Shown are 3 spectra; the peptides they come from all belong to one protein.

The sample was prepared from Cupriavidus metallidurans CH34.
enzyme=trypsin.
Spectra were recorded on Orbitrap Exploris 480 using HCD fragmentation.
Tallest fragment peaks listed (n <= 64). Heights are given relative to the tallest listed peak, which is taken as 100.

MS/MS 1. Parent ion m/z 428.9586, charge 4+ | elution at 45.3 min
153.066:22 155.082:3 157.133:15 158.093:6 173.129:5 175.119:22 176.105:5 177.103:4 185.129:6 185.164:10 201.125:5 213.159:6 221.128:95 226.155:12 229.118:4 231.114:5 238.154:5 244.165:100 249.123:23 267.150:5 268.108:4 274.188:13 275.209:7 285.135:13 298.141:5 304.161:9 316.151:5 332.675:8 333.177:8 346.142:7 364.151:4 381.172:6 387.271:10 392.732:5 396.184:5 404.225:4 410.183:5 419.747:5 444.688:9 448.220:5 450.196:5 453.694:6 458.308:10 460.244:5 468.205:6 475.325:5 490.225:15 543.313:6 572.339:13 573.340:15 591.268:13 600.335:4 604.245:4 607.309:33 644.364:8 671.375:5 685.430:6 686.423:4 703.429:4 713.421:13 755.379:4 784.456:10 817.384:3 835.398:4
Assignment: FHPHGDQSAYDALVR
Probability correct: 99%
Other contenders: none in contention
Labelled peaks:
mz,ion
158.093,y1-NH3
175.119,y1
274.188,y2
285.135,b2
387.271,y3
404.225,y7²⁺
410.183,b7²⁺
444.688,b8-H2O²⁺
453.694,b8²⁺
458.308,y4
573.340,y5

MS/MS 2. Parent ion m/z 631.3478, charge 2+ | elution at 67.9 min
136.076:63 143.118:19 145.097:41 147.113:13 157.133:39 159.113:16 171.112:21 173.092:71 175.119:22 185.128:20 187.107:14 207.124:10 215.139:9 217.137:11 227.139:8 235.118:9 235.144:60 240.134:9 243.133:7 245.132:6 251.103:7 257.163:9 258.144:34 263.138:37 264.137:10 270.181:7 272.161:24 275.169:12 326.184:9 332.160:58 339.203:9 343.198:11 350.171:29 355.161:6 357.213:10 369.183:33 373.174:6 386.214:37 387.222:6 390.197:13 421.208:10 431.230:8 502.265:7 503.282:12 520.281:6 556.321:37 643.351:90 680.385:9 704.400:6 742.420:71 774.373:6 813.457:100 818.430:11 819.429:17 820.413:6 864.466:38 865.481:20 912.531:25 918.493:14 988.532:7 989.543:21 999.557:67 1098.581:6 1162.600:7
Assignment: VYSVAVSGLPGGR
Probability correct: 99%
Other contenders: none in contention
Labelled peaks:
mz,ion
136.076,immonium Y
143.118,VA-CO internal
159.113,SV-CO internal
171.112,VA internal
175.119,y1
187.107,SV internal
235.144,a2
240.134,SVA-H2O internal
245.132,b2-H2O
251.103,YS internal
258.144,SVA internal
263.138,b2
270.181,VAV internal
332.160,b3-H2O
350.171,b3
357.213,SVAV internal
386.214,y4
421.208,YSVA internal
431.230,b4-H2O
502.265,b5-H2O
520.281,b5
556.321,y6
643.351,y7
742.420,y8
813.457,y9
912.531,y10
999.557,y11

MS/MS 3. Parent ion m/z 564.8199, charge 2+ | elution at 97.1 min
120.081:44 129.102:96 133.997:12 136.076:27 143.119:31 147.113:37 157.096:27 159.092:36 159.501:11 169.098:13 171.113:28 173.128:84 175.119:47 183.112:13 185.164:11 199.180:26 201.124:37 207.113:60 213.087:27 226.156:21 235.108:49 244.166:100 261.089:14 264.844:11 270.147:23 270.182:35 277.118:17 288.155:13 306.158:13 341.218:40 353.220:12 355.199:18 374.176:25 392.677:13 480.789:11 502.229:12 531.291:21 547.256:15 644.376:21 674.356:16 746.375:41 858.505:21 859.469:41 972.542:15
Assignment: GVILMELEPK
Probability correct: 99%
Other contenders: none in contention
Labelled peaks:
mz,ion
129.102,a2
147.113,y1
157.096,b2
226.156,y2-H2O
244.166,y2
270.182,b3
355.199,y3-H2O
374.176,LME internal
746.375,y6
972.542,y8

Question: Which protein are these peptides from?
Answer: DNA topoisomerase 4 subunit A (parC, Q1LKD0).

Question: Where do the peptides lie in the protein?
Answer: FHPHGDQSAYDALVR (83-97), VYSVAVSGLPGGR (584-596), GVILMELEPK (701-710).

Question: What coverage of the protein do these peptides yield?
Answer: 38 of 776 residues covered (5%).